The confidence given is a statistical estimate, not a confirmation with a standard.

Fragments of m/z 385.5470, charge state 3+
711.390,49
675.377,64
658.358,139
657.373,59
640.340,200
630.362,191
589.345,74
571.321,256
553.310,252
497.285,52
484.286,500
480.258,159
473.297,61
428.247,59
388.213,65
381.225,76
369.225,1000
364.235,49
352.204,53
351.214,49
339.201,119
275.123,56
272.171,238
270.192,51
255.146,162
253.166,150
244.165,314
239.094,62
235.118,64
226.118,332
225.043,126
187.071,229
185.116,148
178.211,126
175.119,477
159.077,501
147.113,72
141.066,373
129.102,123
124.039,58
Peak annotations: 175.119 [y1 +R]; 272.171 [y2 +P]; 369.225 [y3 +P]; 185.116 [y3(2+)]; 497.285 [y4 +Q]; 270.192 [b2 +LR]; 484.286 [b4 +VD]; 571.321 [b5 +S]; 658.358 [b6 +S]; 255.146 [y2-NH3]; 351.214 [y3-H2O]; 480.258 [y4-NH3]; 253.166 [b2-NH3]; 553.310 [b5-H2O]; 640.340 [b6-H2O]; 630.362 [a6]; 226.118 [int(QP)]
Best hit: LRVDSSQPPR
ID confidence: 99%
Modified residues: none | Share of listed intensity explained: 61% | Bond coverage: 7 of 9 | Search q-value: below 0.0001 | From protein: Presenilin (LOC113506733, A0A7E5WWZ8) | Protein positions: 368-377 | Observed mass: 1153.619 Da | Residues whose order the peaks leave open: L1-R2, V3-D4

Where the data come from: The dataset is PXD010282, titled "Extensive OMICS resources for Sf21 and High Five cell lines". Species listed for the study: Spodoptera frugiperda and Trichoplusia ni. Conditions of this sample: strain: High Five; material: cells; extract: tryptic peptides, high pH reversed-phase prefractionated; method: MaxQuant Andromeda peak list, HCD FTMS. Cleavage enzyme: trypsin. Fragment peaks have been charge-reduced to 1+ wherever their charge could be determined.